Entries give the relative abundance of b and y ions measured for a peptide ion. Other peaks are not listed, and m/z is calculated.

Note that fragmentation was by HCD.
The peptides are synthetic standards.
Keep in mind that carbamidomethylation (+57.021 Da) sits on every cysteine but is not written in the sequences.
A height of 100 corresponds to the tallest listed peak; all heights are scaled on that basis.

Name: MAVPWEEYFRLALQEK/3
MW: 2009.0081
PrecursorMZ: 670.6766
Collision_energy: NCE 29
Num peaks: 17
147.1128 3 y1
203.0849 39 b2
276.1554 2 y2
302.1533 10 b3
404.2140 2 y3
517.2980 1 y4
648.8510 4 y10^2+
713.3723 9 y11^2+
806.4119 13 y12^2+
854.9383 100 y13^2+
904.4725 9 y14^2+
939.9911 4 y15^2+
1004.5887 1 y8
1167.6521 1 y9
1296.6947 1 y10
1425.7373 2 y11
1611.8165 1 y12

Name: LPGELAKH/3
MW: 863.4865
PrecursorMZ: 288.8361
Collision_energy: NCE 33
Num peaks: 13
156.0768 100 y1
178.1080 1 y3^2+
234.6501 1 y4^2+
268.1656 1 b3
284.1717 9 y2
299.1714 1 y5^2+
327.6821 2 y6^2+
355.2088 8 y3
376.2085 1 y7^2+
397.2082 7 b4
468.2929 4 y4
597.3355 1 y5
654.3569 8 y6

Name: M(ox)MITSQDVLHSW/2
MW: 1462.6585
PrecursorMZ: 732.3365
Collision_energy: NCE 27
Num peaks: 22
205.0972 11 y1
279.0832 62 b2
292.1292 9 y2
392.1672 80 b3
429.1881 26 y3
493.2149 10 b4
542.2722 14 y4
586.7756 4 b10^2+
593.2986 3 y10^2+
630.2916 4 b11^2+
641.3406 8 y5
708.3055 2 b6
756.3675 12 y6
823.3325 3 b7
884.4261 6 y7
922.4009 2 b8
971.4581 36 y8
1035.4850 4 b9
1072.5059 100 y9
1172.5438 2 b10
1185.5898 44 y10
1316.6304 5 y11

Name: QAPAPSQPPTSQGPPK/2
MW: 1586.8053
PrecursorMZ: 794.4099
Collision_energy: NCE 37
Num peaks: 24
147.1128 1 y1
200.1030 6 b2
244.1656 4 y2
297.1557 6 b3
341.2183 13 y3
368.1928 2 b4
398.2398 12 y4
406.2191 2 y8^2+
454.7455 10 y9^2+
465.2456 1 b5
526.2984 3 y5
610.8171 6 y12^2+
613.3304 6 y6
646.3357 1 y13^2+
680.3362 1 b7
694.8621 1 y14^2+
714.3781 4 y7
811.4308 16 y8
908.4836 100 y9
1036.5422 1 y10
1123.5742 5 y11
1220.6270 15 y12
1291.6641 2 y13
1388.7168 4 y14

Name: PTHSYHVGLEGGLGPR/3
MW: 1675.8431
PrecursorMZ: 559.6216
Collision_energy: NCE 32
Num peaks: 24
165.1002 5 y3^2+
175.1190 39 y1
199.1077 32 b2
212.1030 6 b4^2+
329.1932 16 y3
362.1641 64 b6^2+
399.7271 6 y8^2+
411.6983 18 b7^2+
440.2090 43 b8^2+
496.7511 11 b9^2+
499.2987 7 y5
546.3015 20 y11^2+
556.3202 69 y6
561.2723 12 b10^2+
586.2620 10 b5
589.7831 8 b11^2+
671.3491 36 y13^2+
685.3628 64 y7
703.3466 15 b14^2+
739.8786 41 y14^2+
790.4024 51 y15^2+
798.4468 14 y8
855.4683 100 y9
954.5367 25 y10

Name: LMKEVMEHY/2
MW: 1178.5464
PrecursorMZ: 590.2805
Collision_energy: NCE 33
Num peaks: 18
182.0812 13 y1
245.1318 15 b2
319.1401 94 y2
373.2268 4 b3
448.1827 23 y3
468.2182 90 y7^2+
499.7435 12 b8^2+
502.2694 23 b4
533.7385 35 y8^2+
579.2231 41 y4
601.3378 6 b5
678.2916 52 y5
732.3783 5 b6
807.3342 95 y6
861.4209 12 b7
935.4291 100 y7
998.4798 4 b8
1066.4696 19 y8

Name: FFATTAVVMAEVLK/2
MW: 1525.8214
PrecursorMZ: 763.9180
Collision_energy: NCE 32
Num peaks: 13
147.1128 18 y1
260.1969 17 y2
295.1441 100 b2
366.1812 29 b3
559.3450 17 y5
690.3838 33 y13^2+
690.3855 33 y6
789.4539 52 y7
888.5223 52 y8
959.5594 52 y9
1060.6071 52 y10
1161.6548 47 y11
1232.6919 56 y12

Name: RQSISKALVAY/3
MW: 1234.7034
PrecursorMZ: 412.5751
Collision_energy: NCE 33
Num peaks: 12
182.0812 100 y1
253.1183 15 y2
285.1670 2 b2
372.1990 6 b3
386.2272 18 b7^2+
442.7693 13 b8^2+
476.2791 3 y9^2+
485.2831 15 b4
572.3151 22 b5
700.4100 14 b6
771.4471 18 b7
884.5312 3 b8

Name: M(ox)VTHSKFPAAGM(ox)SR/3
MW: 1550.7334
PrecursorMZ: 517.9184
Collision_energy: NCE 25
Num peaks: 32
175.1190 1 y1
247.1111 9 b2
262.1510 1 y2
269.1261 1 y5^2+
348.1588 3 b3
350.6760 4 b6^2+
353.1711 100 y7^2+
409.1864 1 y3
424.2102 25 b7^2+
426.7053 18 y8^2+
466.2079 14 y4
472.7366 10 b8^2+
485.2177 2 b4
490.7527 1 y9^2+
508.2551 18 b9^2+
534.2687 6 y10^2+
537.2449 29 y5
543.7737 9 b10^2+
572.2497 2 b5
572.2844 1 b11^2+
602.7982 12 y11^2+
608.2820 21 y6
645.8021 1 b12^2+
653.3221 26 y12^2+
689.3181 1 b13^2+
700.3447 13 b6
702.8563 4 y13^2+
705.3348 37 y7
847.4131 18 b7
852.4033 3 y8
980.4982 1 y9
1067.5303 1 y10

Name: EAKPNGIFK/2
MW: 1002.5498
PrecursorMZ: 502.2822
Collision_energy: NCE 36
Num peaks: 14
147.1128 42 y1
201.0870 1 b2
294.1812 46 y2
338.1949 6 y6^2+
402.2423 7 y7^2+
407.2653 4 y3
437.7609 1 y8^2+
464.2867 13 y4
578.3297 10 y5
597.2991 4 b6
675.3824 100 y6
710.3832 3 b7
803.4774 8 y7
857.4516 1 b8